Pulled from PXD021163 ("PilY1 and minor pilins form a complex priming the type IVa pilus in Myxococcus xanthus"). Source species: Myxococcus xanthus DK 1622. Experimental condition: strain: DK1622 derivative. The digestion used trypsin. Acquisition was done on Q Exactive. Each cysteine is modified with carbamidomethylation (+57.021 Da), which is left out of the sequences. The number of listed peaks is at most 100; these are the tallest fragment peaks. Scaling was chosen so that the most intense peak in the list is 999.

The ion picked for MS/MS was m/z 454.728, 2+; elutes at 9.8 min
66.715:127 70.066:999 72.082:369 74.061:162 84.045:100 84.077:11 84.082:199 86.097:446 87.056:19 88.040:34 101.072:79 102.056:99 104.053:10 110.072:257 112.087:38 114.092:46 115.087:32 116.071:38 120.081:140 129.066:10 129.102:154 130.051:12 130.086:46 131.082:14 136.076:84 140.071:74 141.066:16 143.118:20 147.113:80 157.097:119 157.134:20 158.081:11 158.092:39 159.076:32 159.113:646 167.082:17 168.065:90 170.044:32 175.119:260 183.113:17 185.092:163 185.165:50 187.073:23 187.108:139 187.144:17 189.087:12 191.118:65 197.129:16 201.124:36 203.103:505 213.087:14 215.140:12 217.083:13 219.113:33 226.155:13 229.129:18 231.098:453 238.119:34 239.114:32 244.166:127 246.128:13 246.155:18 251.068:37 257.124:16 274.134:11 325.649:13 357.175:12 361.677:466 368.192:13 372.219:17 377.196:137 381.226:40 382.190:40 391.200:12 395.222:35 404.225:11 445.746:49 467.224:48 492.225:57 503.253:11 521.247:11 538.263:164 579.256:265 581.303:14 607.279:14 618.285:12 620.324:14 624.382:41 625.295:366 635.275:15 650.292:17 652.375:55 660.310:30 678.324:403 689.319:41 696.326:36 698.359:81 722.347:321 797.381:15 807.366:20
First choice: SVPSAYER
Reliability: 0.99
Elemental formula: C39H61N11O14
Monoisotopic mass: 907.4399 Da
Intensity explained: 46%
Bonds covered: 5 of 7
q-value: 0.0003
Ions assigned: 70.066 -> imm. P | 72.082 -> imm. V | 84.045 -> imm. E-H2O | 102.056 -> imm. E | 112.087 -> imm. R-NH3 | 131.082 -> internal-SA-CO | 136.076 -> imm. Y | 141.066 -> internal-SA-H2O | 157.097 -> internal-PS-CO | 158.092 -> y1-NH3+ | 159.076 -> internal-SA | 159.113 -> a2+ | 167.082 -> internal-PS-H2O | 175.119 -> y1+ | 185.092 -> internal-PS | 187.108 -> b2+ | 197.129 -> internal-VP | 361.677 -> y6++ | 467.224 -> y3+ | 538.263 -> y4+ | 607.279 -> y5-H2O+ | 625.295 -> y5+ | 722.347 -> y6+
Probable co-eluting peptide: TEVSDMAR, 2+, precursor 454.71. Ions: 231.098 -> b2+ | 246.155 -> y2+ | 377.196 -> y3+ | 492.225 -> y4+ | 579.256 -> y5+ | 678.324 -> y6+ | 807.366 -> y7+